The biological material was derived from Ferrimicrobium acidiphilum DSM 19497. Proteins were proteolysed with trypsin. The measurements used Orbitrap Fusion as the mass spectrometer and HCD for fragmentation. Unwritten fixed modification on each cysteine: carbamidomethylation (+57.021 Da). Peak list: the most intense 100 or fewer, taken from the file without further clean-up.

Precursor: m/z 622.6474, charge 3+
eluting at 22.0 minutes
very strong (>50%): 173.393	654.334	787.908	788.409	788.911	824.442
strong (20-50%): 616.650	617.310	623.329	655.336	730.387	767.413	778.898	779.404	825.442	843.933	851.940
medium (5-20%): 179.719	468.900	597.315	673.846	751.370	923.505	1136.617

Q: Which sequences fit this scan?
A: YQDIGHTQVGLGTSPHR
Confidence: 0.99

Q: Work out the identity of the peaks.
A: 597.315 is y5, 616.650 is prec-H2O+++, 654.334 is y6, 655.336 is y6 isotope, 673.846 is y13++, 730.387 is y14++, 767.413 is y7, 778.898 is y15-H2O++, 779.404 is y15-NH3++, 787.908 is y15++, 788.409 is y15++ isotope, 788.911 is y15++ 2nd isotope, 824.442 is y8, 825.442 is y8 isotope, 851.940 is y16++, 923.505 is y9

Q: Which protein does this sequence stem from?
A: Quercetin 2,3-dioxygenase (yhhW, A0A0D8FYC3), residues 158 to 174.

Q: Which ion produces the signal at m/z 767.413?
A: m/z 767.413 corresponds to y7, i.e. the last 7 residues (LGTSPHR), charge 1+.